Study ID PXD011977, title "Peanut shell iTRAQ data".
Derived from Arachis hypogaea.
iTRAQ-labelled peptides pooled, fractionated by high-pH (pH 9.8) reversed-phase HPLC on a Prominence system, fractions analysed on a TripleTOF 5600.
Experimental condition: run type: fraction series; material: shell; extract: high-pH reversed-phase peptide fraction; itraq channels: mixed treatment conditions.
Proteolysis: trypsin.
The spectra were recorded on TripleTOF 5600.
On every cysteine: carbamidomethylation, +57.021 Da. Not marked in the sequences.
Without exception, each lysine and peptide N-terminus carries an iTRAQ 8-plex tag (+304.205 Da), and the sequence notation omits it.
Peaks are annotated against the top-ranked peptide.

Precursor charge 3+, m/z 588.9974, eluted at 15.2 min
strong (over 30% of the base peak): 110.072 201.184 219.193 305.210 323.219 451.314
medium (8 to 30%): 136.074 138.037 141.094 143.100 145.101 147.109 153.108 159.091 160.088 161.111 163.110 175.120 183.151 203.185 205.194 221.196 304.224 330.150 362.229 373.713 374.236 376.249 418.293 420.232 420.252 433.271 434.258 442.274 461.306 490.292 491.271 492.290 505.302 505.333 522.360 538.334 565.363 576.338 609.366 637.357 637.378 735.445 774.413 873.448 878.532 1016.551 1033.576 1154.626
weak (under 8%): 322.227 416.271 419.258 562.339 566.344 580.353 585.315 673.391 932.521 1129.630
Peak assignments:
110.072	imm. H
451.314	y(1)
774.413	b(4)
490.292	b(2)
637.357	b(3)
1016.551	b(6)
609.366	a(3)
433.271	b(1)
505.333	y(2)-NH3
878.532	y(5)
522.360	y(2)
1129.630	b(7)
Suggested sequence: QGFHLEINAK (very strong)
Modified residues: only the fixed ones
Error: -24.9 ppm
Explained intensity: 23%
Neutral mass: 1763.970 Da
Order not shown by the fragments: none